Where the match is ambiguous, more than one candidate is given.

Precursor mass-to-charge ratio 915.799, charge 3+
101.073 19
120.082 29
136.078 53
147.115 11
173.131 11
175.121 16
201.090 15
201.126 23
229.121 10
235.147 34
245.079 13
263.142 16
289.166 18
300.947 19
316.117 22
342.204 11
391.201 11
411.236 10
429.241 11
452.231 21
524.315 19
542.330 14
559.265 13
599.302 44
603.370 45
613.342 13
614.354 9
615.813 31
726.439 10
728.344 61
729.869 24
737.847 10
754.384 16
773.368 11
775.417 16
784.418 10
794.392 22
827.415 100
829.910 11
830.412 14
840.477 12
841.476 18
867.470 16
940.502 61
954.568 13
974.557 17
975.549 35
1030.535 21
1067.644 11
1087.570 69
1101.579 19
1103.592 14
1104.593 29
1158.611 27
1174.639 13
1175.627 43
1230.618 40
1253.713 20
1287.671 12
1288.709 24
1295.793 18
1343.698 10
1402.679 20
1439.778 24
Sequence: LPEREELYAEIDEAFIVEFYNR [99%]
Formula: C126H185N29O40 | Monoisotopic mass: 2744.3334 Da | Backbone bonds with an ion: 16 of 21 | From protein: Small ribosomal subunit protein uS4 (rpsD, A0AAW9JZZ5) | Position in protein: 180-201 | Order not fixed by the main ion series: L1-E6
Peak annotations: 827.42 [y6], 1087.57 [y8], 940.50 [y7], 728.34 [y5], 136.08 [imm(Y)], 599.30 [y4], 1230.62 [b10], 615.81 [b10++], 120.08 [imm(F)], 1158.61 [y9], 729.87 [b12++], 794.39 [b13++], 316.12 [int. DEA], 452.23 [y3], 1030.54 [b8], 1402.68 [y11], 1101.58 [b9], 289.17 [y2], 175.12 [y1], 754.38 [b6], 867.47 [b7], 201.09 [int. AE], 830.41 [b14++ iso1], 245.08 [int. DE], 829.91 [b14++], 342.20 [int. IVE], 1343.70 [b11], 229.12 [int. ID]
Probably mixed in: TVLDLLAEGNTVPFIAR, 2+, precursor 915.02. Ions: 201.13 [b2], 429.24 [b4], 603.37 [y5], 974.56 [y9], 1103.59 [y10], 1174.64 [y11]

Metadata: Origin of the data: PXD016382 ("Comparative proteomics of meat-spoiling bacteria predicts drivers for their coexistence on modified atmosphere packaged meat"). Sample details: material: bacterial cells; medium: meat simulation medium; time: exponential growth phase. Digestion protease: trypsin. Instrument = Q Exactive HF-X; fragmentation = HCD.